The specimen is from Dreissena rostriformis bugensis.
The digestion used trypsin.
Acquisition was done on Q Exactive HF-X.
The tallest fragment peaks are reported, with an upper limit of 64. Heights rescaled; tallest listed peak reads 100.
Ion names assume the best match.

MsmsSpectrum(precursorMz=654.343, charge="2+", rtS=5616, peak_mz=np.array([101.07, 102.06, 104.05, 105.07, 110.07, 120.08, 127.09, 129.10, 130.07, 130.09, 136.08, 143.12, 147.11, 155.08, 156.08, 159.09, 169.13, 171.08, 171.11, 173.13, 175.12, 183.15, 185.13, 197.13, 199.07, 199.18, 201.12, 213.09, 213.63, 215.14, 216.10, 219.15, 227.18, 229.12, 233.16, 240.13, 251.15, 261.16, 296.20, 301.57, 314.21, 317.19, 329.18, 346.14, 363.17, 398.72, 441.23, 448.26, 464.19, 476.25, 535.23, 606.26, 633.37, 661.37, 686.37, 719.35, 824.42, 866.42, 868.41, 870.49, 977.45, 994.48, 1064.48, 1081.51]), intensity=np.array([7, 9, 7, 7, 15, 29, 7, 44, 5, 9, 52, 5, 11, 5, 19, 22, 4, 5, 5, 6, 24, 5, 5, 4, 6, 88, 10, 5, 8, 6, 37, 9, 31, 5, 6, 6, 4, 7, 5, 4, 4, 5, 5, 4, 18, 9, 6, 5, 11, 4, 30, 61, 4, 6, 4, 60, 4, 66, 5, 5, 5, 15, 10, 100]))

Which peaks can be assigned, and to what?
imm(Q) (101.07), imm(E) (102.06), imm(F) (120.08), internal IS-CO (173.13), y1 (175.12), internal LA (185.13), a2 (199.18), internal IS (201.12), internal SQ (216.10), b2 (227.18), internal FL-CO (233.16), internal FL (261.16), b3-H2O (296.20), b3 (314.21), internal ISQ (329.18), internal SQF (363.17), y3 (464.19), internal ISQF (476.25), y4 (535.23), y5 (606.26), y6 (719.35), y7 (866.42), y8-NH3 (977.45), y8 (994.48), y9-NH3 (1064.48), y9 (1081.51)

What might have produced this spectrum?
LISQFLAAC[+57.0215]ER (almost certain)

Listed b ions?
b2 and b3.

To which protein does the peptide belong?
Transgelin (DPMN_050046, A0A9D4CG07, Dreissena polymorpha), residues 91 to 101.

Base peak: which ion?
The annotation at m/z 1081.51 is y9, which stands for the last 9 residues (SQFLAACER), charge 1+.

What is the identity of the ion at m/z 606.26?
You are looking at y5 at m/z 606.26, which corresponds to the last 5 residues (AACER), charge 1+.